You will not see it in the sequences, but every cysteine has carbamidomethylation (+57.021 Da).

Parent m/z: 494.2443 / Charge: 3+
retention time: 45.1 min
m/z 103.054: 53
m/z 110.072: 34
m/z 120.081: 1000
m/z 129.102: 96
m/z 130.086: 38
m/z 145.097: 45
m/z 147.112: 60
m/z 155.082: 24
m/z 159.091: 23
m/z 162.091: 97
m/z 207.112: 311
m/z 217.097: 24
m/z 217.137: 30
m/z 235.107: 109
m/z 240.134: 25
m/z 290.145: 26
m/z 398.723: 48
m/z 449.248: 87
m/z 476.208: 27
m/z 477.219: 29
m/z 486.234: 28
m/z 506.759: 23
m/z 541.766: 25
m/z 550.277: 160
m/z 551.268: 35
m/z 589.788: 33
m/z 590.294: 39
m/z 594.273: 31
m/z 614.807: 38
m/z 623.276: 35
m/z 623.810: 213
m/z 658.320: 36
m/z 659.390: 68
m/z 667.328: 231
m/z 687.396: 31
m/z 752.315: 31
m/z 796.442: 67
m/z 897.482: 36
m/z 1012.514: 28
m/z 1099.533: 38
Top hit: FSFSDTHNRLEK
Certainty: confident, 99%
Modified residues: none; Chemical formula: C65H97N19O21; Calculated mass: 1479.7106 Da; Backbone bonds with an ion: 8 of 11; Protein: Oxalate decarboxylase (BATR1942_14555, A0ABN3ZFJ5); Residues: 50-61; Taxon: Bacillus atrophaeus
Peaks accounted for:
147.112 → y1 +K
659.390 → y5
796.442 → y6 +H
398.723 → y6^2
897.482 → y7 +T
449.248 → y7^2
1012.514 → y8 +D
506.759 → y8^2
1099.533 → y9 +S
550.277 → y9^2
623.810 → y10^2 +F
667.328 → y11^2 +S
235.107 → b2 +FS
129.102 → y1-H2O
130.086 → y1-NH3
541.766 → y9-NH3^2
614.807 → y10-H2O^2
658.320 → y11-H2O^2
217.097 → b2-H2O
594.273 → b10-H2O^2
207.112 → a2
110.072 → imm H
120.081 → imm F

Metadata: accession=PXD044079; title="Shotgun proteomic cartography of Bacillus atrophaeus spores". Sample origin: Bacillus atrophaeus ATCC 9372. Sample details: strain: ATCC 9372; material: spores; extract: SDS-PAGE single band, trypsin digest. Enzyme: trypsin. MS instrument: Q Exactive HF.